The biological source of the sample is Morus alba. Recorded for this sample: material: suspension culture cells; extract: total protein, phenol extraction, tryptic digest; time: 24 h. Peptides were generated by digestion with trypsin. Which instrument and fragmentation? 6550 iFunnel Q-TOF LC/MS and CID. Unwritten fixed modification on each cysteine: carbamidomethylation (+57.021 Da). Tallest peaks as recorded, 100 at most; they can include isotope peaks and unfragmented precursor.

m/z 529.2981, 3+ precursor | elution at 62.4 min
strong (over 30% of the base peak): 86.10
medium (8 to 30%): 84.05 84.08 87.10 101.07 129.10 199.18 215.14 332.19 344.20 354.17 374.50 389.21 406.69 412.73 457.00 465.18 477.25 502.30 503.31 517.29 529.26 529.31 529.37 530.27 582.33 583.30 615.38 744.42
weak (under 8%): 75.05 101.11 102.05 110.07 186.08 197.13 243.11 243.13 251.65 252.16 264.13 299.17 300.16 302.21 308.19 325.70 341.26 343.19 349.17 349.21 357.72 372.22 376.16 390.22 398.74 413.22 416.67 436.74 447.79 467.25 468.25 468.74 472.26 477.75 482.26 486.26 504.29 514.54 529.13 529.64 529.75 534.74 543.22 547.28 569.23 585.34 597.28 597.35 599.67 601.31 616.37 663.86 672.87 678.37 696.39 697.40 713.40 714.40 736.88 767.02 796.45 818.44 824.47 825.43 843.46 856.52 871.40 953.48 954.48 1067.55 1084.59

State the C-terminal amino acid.
Lysine (K)

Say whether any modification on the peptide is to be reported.
None.

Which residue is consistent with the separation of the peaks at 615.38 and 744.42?
Subtraction gives 129.04, which matches the residue mass of glutamate (E) (129.04).

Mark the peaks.
imm K-NH3 at 84.08, imm L/I at 86.10, imm L/I isotope at 87.10, imm Q at 101.07, imm K at 101.11, a1 at 102.05, a2 at 215.14, int(GQG) at 243.11, y5^2 at 251.65, y5^2 isotope at 252.16, y3 at 332.19, y4 at 389.21, b7-H2O^2 at 412.73, b7-H2O^2 isotope at 413.22, y8^2 at 436.74, b8-H2O^2 at 477.25, b8-H2O^2 isotope at 477.75, b4-H2O at 482.26, b8^2 at 486.26, y5 at 502.30, y5 isotope at 503.31, b5-H2O at 583.30, b5 at 601.31, y6 at 615.38, y12-NH3^2 at 663.86, b6-H2O at 696.39, y7 at 744.42, b7-H2O at 824.47, b7-NH3 at 825.43, b8-H2O at 953.48, b8-NH3 at 954.48, b9-NH3 at 1067.55, b9 at 1084.59

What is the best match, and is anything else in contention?
ELKETLQEIIGQGK
Estimated probability: 0.99

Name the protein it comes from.
ATP synthase subunit O (L484_012522, W9QMG5, Morus notabilis), residues 223 to 236.

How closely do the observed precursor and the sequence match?
The deviation from the calculated m/z of 529.2980 is +0.1 ppm.

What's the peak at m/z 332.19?
m/z 332.19 corresponds to y3, i.e. the last 3 residues (QGK), charge 1+.

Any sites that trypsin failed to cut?
1 left uncut: after K3.